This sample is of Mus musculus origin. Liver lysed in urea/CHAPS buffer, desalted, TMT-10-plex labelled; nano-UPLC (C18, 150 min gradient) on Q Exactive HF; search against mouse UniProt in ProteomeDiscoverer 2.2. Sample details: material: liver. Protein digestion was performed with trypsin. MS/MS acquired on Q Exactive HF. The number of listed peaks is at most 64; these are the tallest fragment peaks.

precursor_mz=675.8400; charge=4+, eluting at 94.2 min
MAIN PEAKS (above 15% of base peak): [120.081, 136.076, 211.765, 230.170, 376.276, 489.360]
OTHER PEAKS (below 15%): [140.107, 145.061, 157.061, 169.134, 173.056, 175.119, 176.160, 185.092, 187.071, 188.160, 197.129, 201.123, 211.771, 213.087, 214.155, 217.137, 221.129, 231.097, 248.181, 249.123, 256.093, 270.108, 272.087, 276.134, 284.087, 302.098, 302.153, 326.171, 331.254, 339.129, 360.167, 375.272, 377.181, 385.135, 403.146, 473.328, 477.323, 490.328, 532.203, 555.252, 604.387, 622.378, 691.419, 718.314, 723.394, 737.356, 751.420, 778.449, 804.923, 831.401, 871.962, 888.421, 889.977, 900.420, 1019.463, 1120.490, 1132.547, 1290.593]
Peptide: DGETFQLMGLYGREPDLSSDIK[+229.1629]
Probability: 0.99
Also possible: nothing close
Elemental formula: C115[13C]4H187N28[15N]O40S; Precursor mass error: -0.2 ppm; Share of listed intensity explained: 70%; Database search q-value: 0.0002; Measured neutral mass: 2699.331 Da
Fragment ions:
376.28	y1+
489.36	y2+
230.17	intact tag
120.08	F immonium
136.08	Y immonium
276.13	FQ internal
604.39	y3+
221.13	TF-CO internal
385.14	b4-H2O+
173.06	b2+
213.09	PD internal
302.10	b3+
691.42	y4+
201.12	LS internal
249.12	TF internal
723.39	y11++
889.98	y14++
187.07	GE internal
326.17	PDL internal
145.06	a2+
403.15	b4+
284.09	b3-H2O+
532.20	b5-H2O+
778.45	y5+
302.15	LMG internal
185.09	PD-CO internal
804.92	y12++
377.18	TFQ internal
231.10	ET internal